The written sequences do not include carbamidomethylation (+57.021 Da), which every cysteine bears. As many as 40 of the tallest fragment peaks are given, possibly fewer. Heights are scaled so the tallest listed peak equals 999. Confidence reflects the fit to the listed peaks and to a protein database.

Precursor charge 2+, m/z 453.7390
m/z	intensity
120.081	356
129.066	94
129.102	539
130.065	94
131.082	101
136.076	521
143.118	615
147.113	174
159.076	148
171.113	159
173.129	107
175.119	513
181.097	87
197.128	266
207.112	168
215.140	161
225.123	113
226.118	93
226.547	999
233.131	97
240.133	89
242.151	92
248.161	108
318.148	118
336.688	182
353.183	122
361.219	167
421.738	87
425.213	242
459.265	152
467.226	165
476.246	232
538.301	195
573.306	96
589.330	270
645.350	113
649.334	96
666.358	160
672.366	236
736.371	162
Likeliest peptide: GIM[Oxidation]IDVSR (confidence 99%)
Modifications: oxidation on M3
Calculated monoisotopic mass: 905.4641 Da
Precursor error: -0.7 ppm
Explained intensity: 30%
Bond coverage: 5 of 7
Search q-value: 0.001
Measured neutral mass: 905.463 Da
Order taken from the database: G1-I2, V6-S7
Assignments: a2 at 143.118; b2 at 171.113; y1 at 175.119; b3 at 318.148; y3 at 361.219; precursor-CH4SO 2+ at 421.738; y4 at 476.246; y5 at 589.330; y6-CH4SO at 672.366; y6 at 736.371

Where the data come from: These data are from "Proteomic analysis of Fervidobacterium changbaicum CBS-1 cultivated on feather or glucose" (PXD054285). Taxonomy: Fervidobacterium changbaicum. The sample: strain: CBS-1; genome: CP026721. The proteins had been digested by trypsin. Spectra were acquired on Orbitrap Exploris 480.